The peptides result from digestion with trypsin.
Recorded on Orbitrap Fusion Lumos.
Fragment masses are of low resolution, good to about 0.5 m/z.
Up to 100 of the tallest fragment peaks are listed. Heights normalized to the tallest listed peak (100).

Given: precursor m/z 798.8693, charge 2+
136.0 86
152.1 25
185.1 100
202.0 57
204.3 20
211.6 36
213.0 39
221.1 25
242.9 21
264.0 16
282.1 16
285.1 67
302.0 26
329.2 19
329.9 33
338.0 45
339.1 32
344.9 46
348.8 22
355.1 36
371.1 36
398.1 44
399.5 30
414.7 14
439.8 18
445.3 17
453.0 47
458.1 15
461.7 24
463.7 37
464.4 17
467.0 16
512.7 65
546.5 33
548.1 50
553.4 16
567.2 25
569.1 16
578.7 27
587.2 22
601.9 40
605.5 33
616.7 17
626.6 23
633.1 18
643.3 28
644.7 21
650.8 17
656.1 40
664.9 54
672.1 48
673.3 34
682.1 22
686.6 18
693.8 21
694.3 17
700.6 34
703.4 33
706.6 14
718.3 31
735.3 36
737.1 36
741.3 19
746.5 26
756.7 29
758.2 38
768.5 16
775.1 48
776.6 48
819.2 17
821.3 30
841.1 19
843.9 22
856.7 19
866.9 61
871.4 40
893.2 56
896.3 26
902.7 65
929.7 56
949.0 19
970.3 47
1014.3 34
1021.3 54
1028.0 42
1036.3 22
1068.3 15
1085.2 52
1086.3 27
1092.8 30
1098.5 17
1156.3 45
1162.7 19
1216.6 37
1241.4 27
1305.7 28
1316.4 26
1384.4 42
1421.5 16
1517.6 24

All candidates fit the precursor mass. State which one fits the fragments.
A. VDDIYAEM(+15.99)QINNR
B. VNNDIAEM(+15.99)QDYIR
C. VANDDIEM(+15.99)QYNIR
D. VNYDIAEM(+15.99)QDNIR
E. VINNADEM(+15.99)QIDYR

Best fit: E
Number of matched b and y ions: 2 for A, 4 for B, 2 for C, 3 for D and 12 for E.

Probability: 0.99
Assignments: 136.0 -> imm. Y; 185.1 -> a2; 213.0 -> b2; 338.0 -> y2; 453.0 -> y3; 578.7 -> y9^2; 694.3 -> y5; 841.1 -> y6; 970.3 -> y7; 1085.2 -> y8; 1086.3 -> y8 M+1; 1156.3 -> y9; 1241.4 -> b11-H2O; 1384.4 -> y11